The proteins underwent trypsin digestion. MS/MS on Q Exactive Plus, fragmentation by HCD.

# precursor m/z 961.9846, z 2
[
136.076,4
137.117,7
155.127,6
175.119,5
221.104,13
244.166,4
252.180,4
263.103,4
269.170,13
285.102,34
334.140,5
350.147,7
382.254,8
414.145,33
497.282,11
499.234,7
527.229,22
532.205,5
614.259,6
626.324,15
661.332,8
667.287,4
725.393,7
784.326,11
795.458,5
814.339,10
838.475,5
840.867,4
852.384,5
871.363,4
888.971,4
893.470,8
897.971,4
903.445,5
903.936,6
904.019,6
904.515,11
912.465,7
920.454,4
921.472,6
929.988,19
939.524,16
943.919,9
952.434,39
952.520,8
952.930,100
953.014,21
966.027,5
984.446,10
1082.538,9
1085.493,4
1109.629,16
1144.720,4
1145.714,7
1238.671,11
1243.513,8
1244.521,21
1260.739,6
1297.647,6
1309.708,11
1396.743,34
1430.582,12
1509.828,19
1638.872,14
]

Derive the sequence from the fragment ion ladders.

Precursor (2+) at m/z 961.9846: neutral mass 1921.955 Da.

Take water plus a proton (19.018) as the start and read the y series from the C-terminus:
y1 155.127: +136.109 = K(+8.01)
y2 269.170: +114.043 = N
y3 382.254: +113.084 = L/I
y4 497.282: +115.028 = D
y5 626.324: +129.042 = E
y6 725.393: +99.069 = V
y7 838.475: +113.082 = L/I
y8 939.524: +101.049 = T
y10 1109.629: +170.105 = maybe A + V, or G + L/I; order not shown
y11 1238.671: +129.042 = E
y12 1309.708: +71.037 = A
y13 1396.743: +87.035 = S
y14 1509.828: +113.085 = L/I
y15 1638.872: +129.044 = E
Intact peptide (MH+) less the final y ion: 284.09 = maybe H + M(+15.99); order not shown

b series, N-terminal end first, starting from the mass of a proton (1.007):
b2 285.102: +284.095 = maybe H + M(+15.99); order not shown
b3 414.145: +129.043 = E
b4 527.229: +113.084 = L/I
b5 614.259: +87.030 = S
b7 814.339: +200.080 = maybe A + E; order not shown
b8 871.363: +57.024 = G
b9 984.446: +113.083 = L/I
b10 1085.493: +101.047 = T
b12 1297.647: +212.154 = maybe L/I + V; order not shown

What the steps support is [gap 284.095]ELSAEGLTLVEDLNK[Label:13C(6)15N(2)]; they leave the rest open. I and L are not distinguished.

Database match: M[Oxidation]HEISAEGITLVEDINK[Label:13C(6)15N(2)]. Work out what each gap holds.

M[Oxidation]H weighs 284.094, for the gap of 284.095.
Whole peptide: calculated 1921.955 Da, measured 1921.955.

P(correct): 98%
Annotated peaks:
- 137.117: y1-H2O
- 155.127: y1
- 221.104: b2-CH4SO
- 269.170: y2
- 285.102: b2
- 350.147: b3-CH4SO
- 382.254: y3
- 414.145: b3
- 497.282: y4
- 499.234: a4
- 527.229: b4
- 614.259: b5
- 626.324: y5
- 667.287: b6-H2O
- 725.393: y6
- 814.339: b7
- 838.475: y7
- 871.363: b8
- 920.454: b9-CH4SO
- 929.988: prec-CH4SO²⁺
- 939.524: y8
- 984.446: b9
- 1085.493: b10
- 1109.629: y10
- 1238.671: y11
- 1297.647: b12
- 1309.708: y12
- 1396.743: y13
- 1509.828: y14
- 1638.872: y15